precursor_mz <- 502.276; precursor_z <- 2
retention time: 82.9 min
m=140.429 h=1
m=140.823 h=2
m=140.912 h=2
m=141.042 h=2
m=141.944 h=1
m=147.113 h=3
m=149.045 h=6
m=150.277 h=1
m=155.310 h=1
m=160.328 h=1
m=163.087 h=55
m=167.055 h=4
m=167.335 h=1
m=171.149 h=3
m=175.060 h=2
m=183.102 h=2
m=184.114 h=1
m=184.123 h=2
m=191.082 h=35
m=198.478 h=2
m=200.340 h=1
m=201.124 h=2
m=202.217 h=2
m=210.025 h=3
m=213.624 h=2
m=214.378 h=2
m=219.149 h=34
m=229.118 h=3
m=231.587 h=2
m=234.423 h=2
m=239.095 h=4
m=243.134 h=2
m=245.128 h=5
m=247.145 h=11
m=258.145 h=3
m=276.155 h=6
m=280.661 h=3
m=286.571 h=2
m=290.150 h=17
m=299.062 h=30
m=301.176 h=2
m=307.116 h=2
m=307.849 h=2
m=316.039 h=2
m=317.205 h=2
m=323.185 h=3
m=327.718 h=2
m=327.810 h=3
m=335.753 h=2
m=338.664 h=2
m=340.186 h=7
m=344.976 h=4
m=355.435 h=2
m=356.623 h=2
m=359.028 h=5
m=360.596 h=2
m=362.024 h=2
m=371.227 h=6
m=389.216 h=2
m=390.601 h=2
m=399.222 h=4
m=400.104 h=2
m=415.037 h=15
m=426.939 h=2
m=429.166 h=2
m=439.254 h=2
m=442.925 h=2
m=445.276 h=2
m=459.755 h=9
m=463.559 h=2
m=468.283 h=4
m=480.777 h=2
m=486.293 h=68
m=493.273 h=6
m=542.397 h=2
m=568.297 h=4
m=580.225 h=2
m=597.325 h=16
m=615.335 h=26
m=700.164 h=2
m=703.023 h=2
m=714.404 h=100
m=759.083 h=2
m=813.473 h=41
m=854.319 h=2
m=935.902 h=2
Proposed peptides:
1. (carb)-FVVEPLEK, 0.90
Theoretical neutral mass: 1002.5386 Da | Explained intensity: 63% | Protein: DNA-directed RNA polymerase subunit alpha (rpoA, Q3ZZP6) | Location: 21-28 | Protein's organism: Dehalococcoides mccartyi | Neutral mass: 1002.537 Da
Identified fragments: y1 at 147.113 | a1 at 163.087 | b1 at 191.082 | internal VE-CO at 201.124 | internal VE at 229.118 | internal LE at 243.134 | y2-H2O at 258.145 | y2 at 276.155 | b2 at 290.150 | internal EPL at 340.186 | y3-H2O at 371.227 | b3 at 389.216 | internal VEPL at 439.254 | y4-H2O at 468.283 | y4 at 486.293 | precursor-H2O^2+ at 493.273 | y5-H2O at 597.325 | y5 at 615.335 | y6 at 714.404 | y7 at 813.473

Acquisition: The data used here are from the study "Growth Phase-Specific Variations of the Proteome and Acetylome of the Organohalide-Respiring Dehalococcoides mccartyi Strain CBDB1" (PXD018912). Sample origin: Dehalococcoides mccartyi CBDB1. The study examines how the proteome and the lysine acetylome of the organohalide-respiring bacterium Dehalococcoides mccartyi strain CBDB1 change across growth phases when it grows on 1,2,3-trichlorobenzene. Triplicate cultures were harvested in exponential and stationary phase. A second experiment also covered the inoculum and a control culture without electron acceptor, alongside transcript quantification of reductive dehalogenase genes. Sample details: strain: CBDB1; material: cells; medium: carbonate-buffered synthetic medium with acetate, hydrogen and 1,2,3-trichlorobenzene. Enzymatic digestion was performed using trypsin.